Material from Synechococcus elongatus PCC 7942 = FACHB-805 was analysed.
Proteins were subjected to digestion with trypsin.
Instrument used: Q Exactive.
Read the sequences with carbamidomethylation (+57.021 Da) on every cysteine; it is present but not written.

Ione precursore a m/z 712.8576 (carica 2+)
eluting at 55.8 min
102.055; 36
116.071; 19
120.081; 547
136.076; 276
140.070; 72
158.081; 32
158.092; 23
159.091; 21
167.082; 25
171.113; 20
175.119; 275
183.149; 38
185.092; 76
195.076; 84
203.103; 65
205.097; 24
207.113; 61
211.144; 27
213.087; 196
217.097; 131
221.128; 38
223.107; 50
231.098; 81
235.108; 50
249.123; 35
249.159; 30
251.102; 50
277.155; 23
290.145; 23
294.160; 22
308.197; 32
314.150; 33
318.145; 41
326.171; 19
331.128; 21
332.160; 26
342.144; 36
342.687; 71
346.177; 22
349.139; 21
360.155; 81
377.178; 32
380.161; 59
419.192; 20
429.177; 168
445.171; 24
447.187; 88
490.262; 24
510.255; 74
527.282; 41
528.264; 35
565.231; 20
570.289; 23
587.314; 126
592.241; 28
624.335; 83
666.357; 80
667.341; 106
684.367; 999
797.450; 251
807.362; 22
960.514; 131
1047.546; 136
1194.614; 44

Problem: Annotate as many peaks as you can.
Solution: 175.119 is y1+ +R, 290.145 is y2+ +D, 377.178 is y3+ +S, 490.262 is y4+ +L, 587.314 is y5+ +P, 684.367 is y6+ +P, 342.687 is y6++, 797.450 is y7+ +L, 960.514 is y8+ +Y, 1047.546 is y9+ +S, 1194.614 is y10+ +F, 231.098 is b2+ +ET, 158.092 is y1-NH3+, 570.289 is y5-NH3+, 666.357 is y6-H2O+, 667.341 is y6-NH3+, 213.087 is b2-H2O+, 360.155 is b3-H2O+, 447.187 is b4-H2O+, 102.055 is a1+, 203.103 is a2+, 183.149 is int LP-CO, 207.113 is int FS-CO, 211.144 is int LP, 217.097 is int FS-H2O, 221.128 is int TF-CO, 223.107 is int SY-CO, 235.108 is int FS, 249.123 is int TF, 249.159 is int YL-CO, 251.102 is int SY, 277.155 is int YL, 308.197 is int LPP, 510.255 is int PPLSD, 120.081 is F immonium, 136.076 is Y immonium

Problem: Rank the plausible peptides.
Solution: ETFSYLPPLSDR, probability 0.99

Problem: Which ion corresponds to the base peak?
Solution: You are looking at y6+ at m/z 684.367, which corresponds to the last 6 residues (PPLSDR), charge 1+.

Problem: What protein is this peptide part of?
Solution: Ribulose bisphosphate carboxylase small subunit (cbbS, Q31NB2), residues 13 to 24.